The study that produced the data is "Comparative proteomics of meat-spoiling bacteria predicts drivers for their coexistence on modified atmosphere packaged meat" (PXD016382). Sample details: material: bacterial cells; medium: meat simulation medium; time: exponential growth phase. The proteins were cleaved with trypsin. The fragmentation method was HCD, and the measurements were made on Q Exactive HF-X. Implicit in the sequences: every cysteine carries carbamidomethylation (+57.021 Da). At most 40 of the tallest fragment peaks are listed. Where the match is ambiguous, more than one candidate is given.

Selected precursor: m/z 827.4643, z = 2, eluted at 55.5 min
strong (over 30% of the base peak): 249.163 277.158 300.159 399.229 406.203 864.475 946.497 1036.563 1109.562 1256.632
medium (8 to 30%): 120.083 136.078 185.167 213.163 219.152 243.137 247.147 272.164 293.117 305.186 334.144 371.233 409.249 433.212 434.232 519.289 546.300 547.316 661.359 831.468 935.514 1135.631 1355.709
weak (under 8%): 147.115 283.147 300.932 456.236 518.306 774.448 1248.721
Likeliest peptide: LYELVTAPQMVYVK
Confidence: very strong
Mods: none | Formula: C78H124N16O21S | Theoretical neutral mass: 1652.8848 Da | Explained intensity: 37% | Bonds covered: 8 of 13 | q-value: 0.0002 | Protein match: MapZ extracellular domain-containing protein (RAK27_18605, A0AAW9KBY0) | Position in protein: 98-111 | Order not shown by the fragments: L1-Y2, P8-V11, Y12-V13
Interpreted peaks: y1 at 147.115, y3 at 409.249, y7 at 864.475, y8 at 935.514, y9 at 1036.563, y10 at 1135.631, y11 at 1248.721, b2 at 277.158, b3 at 406.203, b4 at 519.289, a2 at 249.163, int VTA at 272.164, int PQMV at 456.236, immonium Y at 136.078
Further peaks fit a co-eluting peptide: ADIVFYNGLNLETGK, charge 2, m/z 827.44; its peaks: b3 at 300.159, y3 at 305.186, b4 at 399.229, y4 at 434.232, b5 at 546.300, y5 at 547.316, y6 at 661.359, y7 at 774.448, y8 at 831.468